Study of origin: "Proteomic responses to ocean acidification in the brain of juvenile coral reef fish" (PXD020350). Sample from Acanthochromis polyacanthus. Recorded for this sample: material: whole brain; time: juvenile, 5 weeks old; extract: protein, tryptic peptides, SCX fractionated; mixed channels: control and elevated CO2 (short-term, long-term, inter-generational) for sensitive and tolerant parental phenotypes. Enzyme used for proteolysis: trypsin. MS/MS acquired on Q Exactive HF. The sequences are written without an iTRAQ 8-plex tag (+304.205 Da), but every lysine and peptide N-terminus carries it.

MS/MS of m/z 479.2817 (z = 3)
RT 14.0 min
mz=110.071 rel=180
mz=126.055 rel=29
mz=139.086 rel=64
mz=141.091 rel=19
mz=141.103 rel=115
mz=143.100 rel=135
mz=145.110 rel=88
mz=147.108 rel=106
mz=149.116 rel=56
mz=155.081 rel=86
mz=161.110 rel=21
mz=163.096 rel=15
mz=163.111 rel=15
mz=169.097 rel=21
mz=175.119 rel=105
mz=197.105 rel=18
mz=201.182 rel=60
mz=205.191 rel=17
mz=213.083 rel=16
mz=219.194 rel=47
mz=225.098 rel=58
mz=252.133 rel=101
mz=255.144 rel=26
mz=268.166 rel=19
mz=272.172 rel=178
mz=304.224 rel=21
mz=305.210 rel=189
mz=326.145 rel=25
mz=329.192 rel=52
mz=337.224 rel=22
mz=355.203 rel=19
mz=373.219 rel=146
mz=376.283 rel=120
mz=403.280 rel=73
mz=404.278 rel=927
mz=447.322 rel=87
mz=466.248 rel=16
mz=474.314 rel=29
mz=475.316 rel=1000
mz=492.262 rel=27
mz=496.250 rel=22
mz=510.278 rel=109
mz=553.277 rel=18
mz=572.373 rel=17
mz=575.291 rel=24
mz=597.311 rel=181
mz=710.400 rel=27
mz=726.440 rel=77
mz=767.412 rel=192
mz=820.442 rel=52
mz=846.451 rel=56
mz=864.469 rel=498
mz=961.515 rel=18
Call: VAPPGLSHTPR, 99%
Error: -1.2 ppm
Intensity explained: 82%
Backbone bonds with an ion: 10 of 10
Protein match: Sodium/potassium-transporting ATPase subunit beta (A0A3Q1G5Z4)
Position in protein: 71-81
Order taken from the database: none
Peak assignments: b_2 475.316, b_1 404.278, y_8 864.469, y_7 767.412, cleaved tag 305.210, y_5 597.311, imm H 110.071, y_2 272.172, y_3 373.219, a_1 376.283, internal-AP-CO 141.103, y_4 510.278, y_1 175.119, internal-PPG 252.133, a_2 447.322, internal-PG 155.081, b_5 726.440, internal-SH 225.098, y_8-H2O 846.451, y_6 710.400, y_4-H2O 492.262, y_2-NH3 255.144, internal-SHT 326.145, internal-AP 169.097, internal-PGL 268.166, y_3-H2O 355.203, y_9 961.515, internal-SH-CO 197.105, b_3 572.373